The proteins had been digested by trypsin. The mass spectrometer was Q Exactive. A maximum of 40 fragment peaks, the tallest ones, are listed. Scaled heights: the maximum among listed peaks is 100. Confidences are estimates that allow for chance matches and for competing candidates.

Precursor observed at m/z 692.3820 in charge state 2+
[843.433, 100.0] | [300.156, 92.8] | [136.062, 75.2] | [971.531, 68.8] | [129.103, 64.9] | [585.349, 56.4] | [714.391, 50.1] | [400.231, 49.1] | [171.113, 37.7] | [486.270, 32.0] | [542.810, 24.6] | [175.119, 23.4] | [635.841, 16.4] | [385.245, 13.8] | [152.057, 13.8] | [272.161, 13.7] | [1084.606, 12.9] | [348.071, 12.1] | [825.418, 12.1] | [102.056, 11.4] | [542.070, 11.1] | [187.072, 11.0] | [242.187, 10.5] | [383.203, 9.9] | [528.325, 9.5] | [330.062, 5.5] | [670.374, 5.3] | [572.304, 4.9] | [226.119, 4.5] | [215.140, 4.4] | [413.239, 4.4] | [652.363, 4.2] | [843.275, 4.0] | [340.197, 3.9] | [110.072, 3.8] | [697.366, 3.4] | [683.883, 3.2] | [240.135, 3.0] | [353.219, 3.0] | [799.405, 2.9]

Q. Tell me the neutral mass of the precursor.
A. Neutral mass = 2 × (m/z − 1.00728) = 1382.749 Da.

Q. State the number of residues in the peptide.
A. Number of residues: 12.

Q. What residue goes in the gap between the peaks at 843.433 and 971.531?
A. They sit 128.098 apart, and that matches lysine (K) (residue mass 128.095).

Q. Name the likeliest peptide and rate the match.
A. LGEIKEEGKPQR
Posterior probability: 0.99
Not ruled out: none

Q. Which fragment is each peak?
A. 102.056: imm E | 171.113: b2 | 175.119: y1 | 187.072: int(GE) | 226.119: int(PQ) | 242.187: int(IK) | 272.161: a3 | 300.156: b3 | 383.203: y3-NH3 | 385.245: a4 | 400.231: y3 | 413.239: b4 | 486.270: y8 2+ | 528.325: y4 | 542.810: y9 2+ | 585.349: y5 | 635.841: y11 2+ | 652.363: b6-H2O | 670.374: b6 | 697.366: y6-NH3 | 714.391: y6 | 825.418: y7-H2O | 843.433: y7 | 971.531: y8 | 1084.606: y9

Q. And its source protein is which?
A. 60S ribosomal protein L4-A (NCU03757, Q1K7B7), residues 339 to 350.

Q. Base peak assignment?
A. The m/z 843.433 peak is y7, meaning the last 7 residues (EEGKPQR), charge 1+.